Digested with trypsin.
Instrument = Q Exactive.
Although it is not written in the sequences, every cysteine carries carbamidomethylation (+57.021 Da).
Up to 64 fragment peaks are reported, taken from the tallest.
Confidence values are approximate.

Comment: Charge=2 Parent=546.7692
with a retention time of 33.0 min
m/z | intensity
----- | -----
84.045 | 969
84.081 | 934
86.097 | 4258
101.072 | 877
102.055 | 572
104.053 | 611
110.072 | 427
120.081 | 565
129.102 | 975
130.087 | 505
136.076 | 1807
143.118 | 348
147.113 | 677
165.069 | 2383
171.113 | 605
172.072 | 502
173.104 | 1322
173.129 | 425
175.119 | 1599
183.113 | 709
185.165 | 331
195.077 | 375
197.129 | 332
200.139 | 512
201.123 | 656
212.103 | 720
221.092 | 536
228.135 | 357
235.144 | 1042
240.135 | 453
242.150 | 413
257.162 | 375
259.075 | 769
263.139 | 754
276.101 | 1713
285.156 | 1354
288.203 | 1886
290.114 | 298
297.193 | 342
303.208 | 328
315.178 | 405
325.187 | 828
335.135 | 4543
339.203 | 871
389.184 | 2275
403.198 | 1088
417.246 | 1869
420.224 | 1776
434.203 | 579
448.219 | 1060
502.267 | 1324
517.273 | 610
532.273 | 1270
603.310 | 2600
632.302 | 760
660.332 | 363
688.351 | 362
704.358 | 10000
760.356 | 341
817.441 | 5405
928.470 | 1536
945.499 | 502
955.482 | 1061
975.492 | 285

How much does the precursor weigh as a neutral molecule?
Evaluating 2 × (m/z − 1.00728) gives 1091.524 Da.

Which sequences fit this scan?
M[+15.9949]QITADELR
Estimated probability: 0.90

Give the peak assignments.
704.358 is y6, 817.441 is y7, 86.097 is immonium L/I, 603.310 is y5, 389.184 is b3, 288.203 is y2, 417.246 is y3, 276.101 is b2, 175.119 is y1, 928.470 is y8-NH3, 532.273 is y4, 84.045 is immonium E-H2O, 101.072 is immonium Q, 325.187 is b3-CH4SO, 259.075 is b2-NH3, 212.103 is b2-CH4SO, 104.053 is immonium M, 102.055 is immonium E, 945.499 is y8, 242.150 is internal QI

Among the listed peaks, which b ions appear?
b2 and b3.